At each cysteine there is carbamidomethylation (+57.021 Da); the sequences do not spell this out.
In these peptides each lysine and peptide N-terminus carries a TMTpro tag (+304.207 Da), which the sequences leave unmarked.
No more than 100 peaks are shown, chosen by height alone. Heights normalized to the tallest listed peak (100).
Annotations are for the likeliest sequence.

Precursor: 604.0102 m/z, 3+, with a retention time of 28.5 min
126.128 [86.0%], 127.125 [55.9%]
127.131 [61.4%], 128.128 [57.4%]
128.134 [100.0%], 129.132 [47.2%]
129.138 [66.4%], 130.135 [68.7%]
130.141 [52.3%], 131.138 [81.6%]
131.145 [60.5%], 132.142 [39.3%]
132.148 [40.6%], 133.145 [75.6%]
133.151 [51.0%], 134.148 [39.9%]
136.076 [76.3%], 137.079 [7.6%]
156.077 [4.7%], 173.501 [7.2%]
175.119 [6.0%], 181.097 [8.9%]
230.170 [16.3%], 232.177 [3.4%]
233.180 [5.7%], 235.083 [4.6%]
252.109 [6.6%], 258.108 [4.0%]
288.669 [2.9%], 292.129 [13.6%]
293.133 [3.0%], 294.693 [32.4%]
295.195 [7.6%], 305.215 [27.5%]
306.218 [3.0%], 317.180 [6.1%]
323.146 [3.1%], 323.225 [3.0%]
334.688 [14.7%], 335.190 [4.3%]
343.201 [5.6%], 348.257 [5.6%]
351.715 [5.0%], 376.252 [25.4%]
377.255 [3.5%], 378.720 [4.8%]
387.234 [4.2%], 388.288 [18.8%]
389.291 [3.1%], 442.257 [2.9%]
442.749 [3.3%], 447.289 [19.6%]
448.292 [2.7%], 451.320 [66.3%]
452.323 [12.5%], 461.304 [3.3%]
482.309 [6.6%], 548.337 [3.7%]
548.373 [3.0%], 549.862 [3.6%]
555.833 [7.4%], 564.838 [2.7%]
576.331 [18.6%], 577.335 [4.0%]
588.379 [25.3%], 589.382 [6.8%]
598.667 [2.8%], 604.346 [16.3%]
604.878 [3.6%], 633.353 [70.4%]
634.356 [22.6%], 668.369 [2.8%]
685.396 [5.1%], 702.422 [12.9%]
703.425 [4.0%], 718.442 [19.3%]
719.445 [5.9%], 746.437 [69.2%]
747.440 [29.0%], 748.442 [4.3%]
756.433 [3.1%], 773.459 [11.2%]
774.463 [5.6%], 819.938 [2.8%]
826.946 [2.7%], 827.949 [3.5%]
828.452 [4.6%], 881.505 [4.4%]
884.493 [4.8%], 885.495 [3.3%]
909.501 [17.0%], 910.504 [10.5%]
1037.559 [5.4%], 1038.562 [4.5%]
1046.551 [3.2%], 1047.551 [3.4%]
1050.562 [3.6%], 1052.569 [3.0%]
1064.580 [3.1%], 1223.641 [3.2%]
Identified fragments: 128.134 reporter | 126.128 reporter | 131.138 reporter | 136.076 immonium Y | 133.145 reporter | 633.353 b4+ | 746.437 b5+ | 130.135 reporter | 129.138 reporter | 451.320 y1+ | 127.131 reporter | 131.145 reporter | 128.128 reporter | 127.125 reporter | 130.141 reporter | 133.151 reporter | 129.132 reporter | 132.148 reporter | 134.148 reporter | 132.142 reporter | 294.693 y2++ | 747.440 b5+ 13C | 305.215 whole tag | 376.252 b1+ | 588.379 y2+ | 634.356 b4+ 13C | 447.289 b2+ | 718.442 a5+ | 576.331 b3+ | 909.501 b6+ | 292.129 internal YQ | 702.422 y3+ | 452.323 y1+ 13C | 773.459 y4+ | 910.504 b6+ 13C | 295.195 y2++ 13C | 137.079 immonium Y 13C | 589.382 y2+ 13C | 252.109 internal NH | 719.445 a5+ 13C | 343.201 y3-NH3++ | 348.257 a1+ | 774.463 y4+ 13C | 1037.559 b7+ | 685.396 y3-NH3+ | 351.715 y3++ | 884.493 y5-NH3+ | 378.720 y4-NH3++ | 1038.562 b7+ 13C | 881.505 a6+ | 748.442 b5+ 13C2 | 387.234 y4++ | 703.425 y3+ 13C | 258.108 internal AEG | 577.335 b3+ 13C | 548.337 a3+ | 377.255 b1+ 13C | 1047.551 y6-NH3+ | 442.749 y5-NH3++ | 885.495 y5-NH3+ 13C | 756.433 y4-NH3+ | 1064.580 y6+ | 323.146 internal ANH | 306.218 whole tag 13C | 293.133 internal YQ 13C | 448.292 b2+ 13C
Candidate peptides:
* AAEGLYQANHK, probability 99%
Calculated monoisotopic mass: 1809.0030 Da | Share of listed intensity explained: 90% | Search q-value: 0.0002 | Species: Rattus norvegicus | Observed mass: 1809.009 Da | Order not fixed by the main ion series: none

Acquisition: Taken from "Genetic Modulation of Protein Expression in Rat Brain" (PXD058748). The biological material was derived from Rattus norvegicus. Sample conditions: material: whole brain. Protein cleavage by trypsin. The peptide ions were fragmented by HCD; the mass spectrometer was Orbitrap Fusion.